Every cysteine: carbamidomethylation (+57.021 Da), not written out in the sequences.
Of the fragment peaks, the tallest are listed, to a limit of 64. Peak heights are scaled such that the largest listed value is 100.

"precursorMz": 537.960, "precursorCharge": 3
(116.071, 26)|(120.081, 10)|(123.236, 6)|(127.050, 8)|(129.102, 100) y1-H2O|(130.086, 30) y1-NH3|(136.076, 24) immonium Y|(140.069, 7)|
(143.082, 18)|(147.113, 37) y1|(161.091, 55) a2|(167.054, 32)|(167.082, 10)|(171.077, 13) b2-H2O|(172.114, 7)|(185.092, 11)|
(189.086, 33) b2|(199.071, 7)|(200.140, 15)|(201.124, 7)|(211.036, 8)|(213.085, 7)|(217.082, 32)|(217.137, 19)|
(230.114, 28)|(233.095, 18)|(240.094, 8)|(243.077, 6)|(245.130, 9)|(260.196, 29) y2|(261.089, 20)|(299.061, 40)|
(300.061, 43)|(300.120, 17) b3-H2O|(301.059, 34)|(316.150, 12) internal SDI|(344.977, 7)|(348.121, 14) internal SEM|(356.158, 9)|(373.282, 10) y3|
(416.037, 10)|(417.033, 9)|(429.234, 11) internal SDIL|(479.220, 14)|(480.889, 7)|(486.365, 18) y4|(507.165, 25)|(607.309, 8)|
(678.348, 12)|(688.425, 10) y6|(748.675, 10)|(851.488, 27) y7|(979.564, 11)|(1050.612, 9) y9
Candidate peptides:
* TSEMLAKYSDILLK | high, 99%
Chemical formula: C72H122N16O23S | Share of listed intensity explained: 45% | Backbone bonds with an ion: 8 of 13 | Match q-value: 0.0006 | From protein: Cell division control protein 53 (CDC53, Q12018) | Position in protein: 435-448 | Species: Saccharomyces cerevisiae | Measured neutral mass: 1610.858 Da | Residues the ladder does not order: T1-S2, E3-L5, A6-K7, S9-D10

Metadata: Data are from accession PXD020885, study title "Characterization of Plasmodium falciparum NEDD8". Organism: Saccharomyces cerevisiae. Recorded for this sample: strain: BY4741; material: anti-HA immunoprecipitate of cell lysate; genotype: rub1 deletion expressing HA-tagged yeast Rub1; treatment: anti-HA immunoprecipitation; medium: YPD; extract: in-gel tryptic digest. Digest: trypsin. Spectra from Q Exactive HF, fragmentation method HCD.